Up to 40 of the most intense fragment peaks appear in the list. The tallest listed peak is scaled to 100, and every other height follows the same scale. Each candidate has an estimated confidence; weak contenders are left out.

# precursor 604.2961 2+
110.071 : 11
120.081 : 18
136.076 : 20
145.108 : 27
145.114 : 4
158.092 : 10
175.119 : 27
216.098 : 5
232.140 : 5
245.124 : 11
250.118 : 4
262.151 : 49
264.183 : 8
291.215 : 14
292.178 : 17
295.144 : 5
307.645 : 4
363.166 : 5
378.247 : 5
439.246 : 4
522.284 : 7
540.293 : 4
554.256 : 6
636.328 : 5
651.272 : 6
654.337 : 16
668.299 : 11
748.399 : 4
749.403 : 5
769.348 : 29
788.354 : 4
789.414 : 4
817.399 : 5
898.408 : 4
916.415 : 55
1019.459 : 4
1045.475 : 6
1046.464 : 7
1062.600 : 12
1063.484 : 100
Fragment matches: 120.081 (imm. F), 136.076 (imm. Y), 145.108 (tag ion), 158.092 (y(1)-NH3), 175.119 (y(1)), 216.098 (internal TN), 245.124 (y(2)-NH3), 262.151 (y(2)), 264.183 (a(1)), 292.178 (b(1)), 363.166 (internal FTN), 439.246 (b(2)), 522.284 (b(3)-H2O), 540.293 (b(3)), 554.256 (y(4)), 636.328 (b(4)-H2O), 651.272 (y(5)-NH3), 654.337 (b(4)), 668.299 (y(5)), 769.348 (y(6)), 817.399 (b(5)), 898.408 (y(7)-H2O), 916.415 (y(7))
Peptide: [iTRAQ4plex]-FFTNYESR
Est. probability: 99%
Modifications: an iTRAQ 4-plex tag on the N-terminus
Elemental formula: C53[13C]3H78N13[15N]O16
Precursor mass error: -1.2 ppm
Bonds covered: 7 of 7
Source protein: Pyridoxine-5'-phosphate oxidase (Pnpo, Q91XF0)
Residues: 109-116
Species: Mus musculus
Measured neutral mass: 1206.578 Da
Residues the ladder does not order: none

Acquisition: Species of origin: Mus musculus. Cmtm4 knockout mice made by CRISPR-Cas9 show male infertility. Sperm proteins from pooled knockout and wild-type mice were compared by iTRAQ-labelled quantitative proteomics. Recorded for this sample: material: sperm; itraq mix: Cmtm4 knockout and wild type. The sample was digested using trypsin. Spectra from Q Exactive.